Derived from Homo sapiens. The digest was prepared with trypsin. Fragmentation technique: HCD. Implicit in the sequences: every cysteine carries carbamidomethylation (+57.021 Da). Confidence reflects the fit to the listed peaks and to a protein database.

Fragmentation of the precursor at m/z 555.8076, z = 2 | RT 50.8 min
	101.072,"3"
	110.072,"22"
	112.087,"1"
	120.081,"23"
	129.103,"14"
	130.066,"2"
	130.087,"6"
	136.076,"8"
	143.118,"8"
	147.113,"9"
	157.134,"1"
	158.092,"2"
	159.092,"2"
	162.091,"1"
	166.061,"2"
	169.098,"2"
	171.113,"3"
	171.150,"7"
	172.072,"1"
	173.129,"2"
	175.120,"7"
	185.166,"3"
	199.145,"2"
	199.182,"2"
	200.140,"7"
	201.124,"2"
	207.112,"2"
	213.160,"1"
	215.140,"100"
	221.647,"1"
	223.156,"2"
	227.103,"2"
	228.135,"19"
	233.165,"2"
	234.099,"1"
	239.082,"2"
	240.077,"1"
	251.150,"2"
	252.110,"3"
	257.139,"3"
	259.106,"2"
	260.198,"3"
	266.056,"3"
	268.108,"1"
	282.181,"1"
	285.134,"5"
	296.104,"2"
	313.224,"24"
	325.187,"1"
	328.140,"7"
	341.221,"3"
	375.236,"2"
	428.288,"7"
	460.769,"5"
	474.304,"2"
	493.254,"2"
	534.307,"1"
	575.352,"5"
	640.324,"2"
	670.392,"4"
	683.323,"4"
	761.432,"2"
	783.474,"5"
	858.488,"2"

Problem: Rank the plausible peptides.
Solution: [Carbamyl]-FHINQPALK (prob. 0.99)

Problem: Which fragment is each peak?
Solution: 147.113 (y1), 260.198 (y2), 428.288 (y4), 670.392 (y6), 783.474 (y7), 460.769 (y8^2), 328.140 (b2), 683.323 (b5), 129.103 (y1-H2O), 130.087 (y1-NH3), 313.224 (y3-H2O), 282.181 (internal PAL), 493.254 (internal HINQ), 101.072 (immonium Q), 110.072 (immonium H), 120.081 (immonium F)

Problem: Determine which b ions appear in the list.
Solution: b2 and b5.

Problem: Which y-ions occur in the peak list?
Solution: y1, y2, y4, y6, y7 and y8.